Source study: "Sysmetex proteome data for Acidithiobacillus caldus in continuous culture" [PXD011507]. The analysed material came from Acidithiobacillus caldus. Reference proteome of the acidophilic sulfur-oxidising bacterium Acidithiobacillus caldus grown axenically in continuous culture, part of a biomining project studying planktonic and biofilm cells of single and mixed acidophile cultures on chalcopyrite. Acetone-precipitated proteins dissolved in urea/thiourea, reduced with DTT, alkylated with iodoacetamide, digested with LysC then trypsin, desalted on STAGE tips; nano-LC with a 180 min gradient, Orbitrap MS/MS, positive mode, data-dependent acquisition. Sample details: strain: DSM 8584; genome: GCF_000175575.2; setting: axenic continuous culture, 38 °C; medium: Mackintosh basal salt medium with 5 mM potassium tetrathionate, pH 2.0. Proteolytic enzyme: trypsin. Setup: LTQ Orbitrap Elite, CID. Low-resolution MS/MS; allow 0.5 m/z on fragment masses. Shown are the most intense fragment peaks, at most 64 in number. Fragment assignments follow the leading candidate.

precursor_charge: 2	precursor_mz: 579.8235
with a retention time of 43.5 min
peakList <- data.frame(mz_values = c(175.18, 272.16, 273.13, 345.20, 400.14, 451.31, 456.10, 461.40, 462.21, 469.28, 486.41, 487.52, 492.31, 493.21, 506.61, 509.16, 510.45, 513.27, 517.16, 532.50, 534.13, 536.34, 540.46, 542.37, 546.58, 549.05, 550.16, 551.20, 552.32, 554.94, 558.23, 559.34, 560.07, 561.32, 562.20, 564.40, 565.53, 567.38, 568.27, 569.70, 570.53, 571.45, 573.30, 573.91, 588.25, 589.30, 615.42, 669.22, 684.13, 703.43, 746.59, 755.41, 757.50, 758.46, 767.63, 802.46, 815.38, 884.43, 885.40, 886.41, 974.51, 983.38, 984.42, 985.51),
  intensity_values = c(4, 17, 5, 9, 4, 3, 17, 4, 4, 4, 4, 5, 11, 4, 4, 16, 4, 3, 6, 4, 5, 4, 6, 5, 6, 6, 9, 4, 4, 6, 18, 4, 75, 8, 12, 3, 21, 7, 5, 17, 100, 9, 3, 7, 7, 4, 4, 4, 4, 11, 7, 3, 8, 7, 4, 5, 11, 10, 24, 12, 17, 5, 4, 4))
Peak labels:
* 703.43 = y6
* 802.46 = y7
* 974.51 = y9
* 456.10 = b5
* 884.43 = b9
* 469.28 = y4-H2O
* 570.53 = precursor-H2O^2
Rank 1: AIGDVTDIVQK
How sure: 95%
Mods: none | Formula: C50H87N13O18 | Matched intensity: 26% | Bond coverage: 4 of 10 | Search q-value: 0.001 | Taxon: Acidithiobacillus caldus | Observed mass: 1157.632 Da | Stretches of unproven order: A1-I2, G3-D4, T6-V9, Q10-K11